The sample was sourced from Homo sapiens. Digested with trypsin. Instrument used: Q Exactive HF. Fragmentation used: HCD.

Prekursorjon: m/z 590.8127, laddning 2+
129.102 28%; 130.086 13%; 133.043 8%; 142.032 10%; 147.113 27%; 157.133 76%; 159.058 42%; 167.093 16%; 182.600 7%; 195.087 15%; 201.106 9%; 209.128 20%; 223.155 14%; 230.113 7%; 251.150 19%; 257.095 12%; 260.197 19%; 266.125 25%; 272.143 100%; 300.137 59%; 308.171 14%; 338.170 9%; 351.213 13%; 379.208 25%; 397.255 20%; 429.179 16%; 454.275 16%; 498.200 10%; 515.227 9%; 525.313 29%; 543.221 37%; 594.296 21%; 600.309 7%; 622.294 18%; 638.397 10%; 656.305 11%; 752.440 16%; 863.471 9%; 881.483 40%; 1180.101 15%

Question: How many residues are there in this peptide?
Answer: It has 10 residues.

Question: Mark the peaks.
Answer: 147.11 is y1 +K | 260.20 is y2 +L | 397.26 is y3 +H | 454.28 is y4 +G | 525.31 is y5 +A | 638.40 is y6 +I | 752.44 is y7 +N | 881.48 is y8 +E | 300.14 is b2 +[Delta:H(2)C(2)]-LC[Carbamidomethyl] | 429.18 is b3 +E | 543.22 is b4 +N | 656.31 is b5 +I | 129.10 is y1-H2O | 130.09 is y1-NH3 | 863.47 is y8-H2O | 272.14 is a2 | 515.23 is a4 | 167.09 is int. GH-CO | 195.09 is int. GH | 223.16 is int. HL-CO | 251.15 is int. HL | 266.13 is int. AGH | 308.17 is int. GHL | 379.21 is int. IAGH | 133.04 is immonium C(cam)

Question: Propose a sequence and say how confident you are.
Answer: [Delta:H(2)C(2)]-LC[Carbamidomethyl]ENIAGHLK
Conf.: 90%

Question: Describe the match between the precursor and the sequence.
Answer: Error +3.2 ppm vs. calculated m/z 590.8108.